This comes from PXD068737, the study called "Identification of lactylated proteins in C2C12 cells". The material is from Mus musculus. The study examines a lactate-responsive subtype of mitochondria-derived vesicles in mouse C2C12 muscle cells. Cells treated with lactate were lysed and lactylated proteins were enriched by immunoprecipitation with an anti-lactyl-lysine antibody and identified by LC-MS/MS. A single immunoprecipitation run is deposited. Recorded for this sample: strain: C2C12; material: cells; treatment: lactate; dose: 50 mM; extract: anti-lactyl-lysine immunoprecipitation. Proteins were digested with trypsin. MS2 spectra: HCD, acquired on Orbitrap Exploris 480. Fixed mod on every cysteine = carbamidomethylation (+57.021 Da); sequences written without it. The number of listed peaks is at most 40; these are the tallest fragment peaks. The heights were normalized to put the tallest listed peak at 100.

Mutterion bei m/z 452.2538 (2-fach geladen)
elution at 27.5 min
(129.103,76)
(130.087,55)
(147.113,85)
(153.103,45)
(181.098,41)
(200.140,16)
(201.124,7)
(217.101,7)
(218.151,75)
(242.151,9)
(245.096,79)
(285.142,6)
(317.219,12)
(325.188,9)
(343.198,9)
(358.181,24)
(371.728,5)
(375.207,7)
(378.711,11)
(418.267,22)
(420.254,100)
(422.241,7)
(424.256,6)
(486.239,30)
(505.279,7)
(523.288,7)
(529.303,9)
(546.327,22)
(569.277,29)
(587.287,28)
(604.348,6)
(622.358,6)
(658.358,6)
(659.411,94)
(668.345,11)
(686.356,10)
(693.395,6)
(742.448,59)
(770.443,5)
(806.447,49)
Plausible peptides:
* PM(ox)LQTVAK | 99%
Mods: oxidation on M2
Chemical formula: C39H70N10O12S
Theoretical neutral mass: 902.4895 Da
Share of listed intensity explained: 91%
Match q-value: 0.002
Source protein: Myosin light polypeptide 6 (Myl6, Q60605)
Protein's organism: Mus musculus
Observed mass: 902.493 Da
Order not shown by the fragments: none
Fragment assignments: 147.113 = y1 | 218.151 = y2 | 317.219 = y3 | 418.267 = y4 | 546.327 = y5 | 659.411 = y6 | 806.447 = y7 | 245.096 = b2 | 358.181 = b3 | 486.239 = b4 | 587.287 = b5 | 686.356 = b6 | 129.103 = y1-H2O | 130.087 = y1-NH3 | 200.140 = y2-H2O | 201.124 = y2-NH3 | 529.303 = y5-NH3 | 742.448 = y7-CH4SO | 181.098 = b2-CH4SO | 422.241 = b4-CH4SO | 523.288 = b5-CH4SO | 569.277 = b5-H2O | 622.358 = b6-CH4SO | 668.345 = b6-H2O | 693.395 = b7-CH4SO | 217.101 = a2 | 658.358 = a6 | 420.254 = parent-CH4SO(2+) | 242.151 = internal LQ | 325.188 = internal LQT-H2O | 343.198 = internal LQT